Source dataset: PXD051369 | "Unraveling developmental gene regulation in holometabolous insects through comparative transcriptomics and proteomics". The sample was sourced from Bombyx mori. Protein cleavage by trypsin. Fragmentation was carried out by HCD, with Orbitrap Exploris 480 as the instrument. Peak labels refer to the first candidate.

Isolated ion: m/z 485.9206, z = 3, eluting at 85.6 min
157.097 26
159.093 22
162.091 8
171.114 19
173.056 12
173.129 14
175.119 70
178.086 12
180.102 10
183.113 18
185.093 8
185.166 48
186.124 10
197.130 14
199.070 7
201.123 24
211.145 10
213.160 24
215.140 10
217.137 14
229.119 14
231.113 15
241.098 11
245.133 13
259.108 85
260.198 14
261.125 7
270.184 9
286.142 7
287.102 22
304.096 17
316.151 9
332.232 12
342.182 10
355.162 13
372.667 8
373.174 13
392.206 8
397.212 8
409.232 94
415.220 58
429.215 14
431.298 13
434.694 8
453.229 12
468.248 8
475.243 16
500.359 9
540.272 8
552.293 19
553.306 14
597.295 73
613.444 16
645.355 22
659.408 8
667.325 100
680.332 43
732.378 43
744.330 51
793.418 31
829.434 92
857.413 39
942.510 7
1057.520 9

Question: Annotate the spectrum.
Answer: y1 +R 175.119; y3 +PH 409.232; y4 +M 540.272; y5 +G 597.295; y6 +M[Oxidation] 744.330; y6(2+) 372.667; y7 +I 857.413; y7(2+) 429.215; y9 +SI 1057.520; b2 +LG 171.114; b3 +V 270.184; y3-NH3 392.206; y6-CH4SO 680.332; y7-CH4SO 793.418; y7-CH4SO(2+) 397.212; b5-H2O 468.248; int(GVE) 286.142; int(VES) 316.151; int(GVES) 373.174

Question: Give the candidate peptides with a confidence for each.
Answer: LGVESIIM[Oxidation]GMPHR - 0.99

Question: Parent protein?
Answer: 2-oxoglutarate dehydrogenase complex component E1 (A0A8R2R8L1), residues 313 to 325; number of other genes with the same peptide: 4.

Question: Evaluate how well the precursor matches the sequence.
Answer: The computed m/z is 485.9197; the error is therefore +1.8 ppm.

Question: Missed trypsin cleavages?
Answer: Zero.

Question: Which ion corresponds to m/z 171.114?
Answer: Identity of m/z 171.114: b2 - the first 2 residues (LG), charge 1+.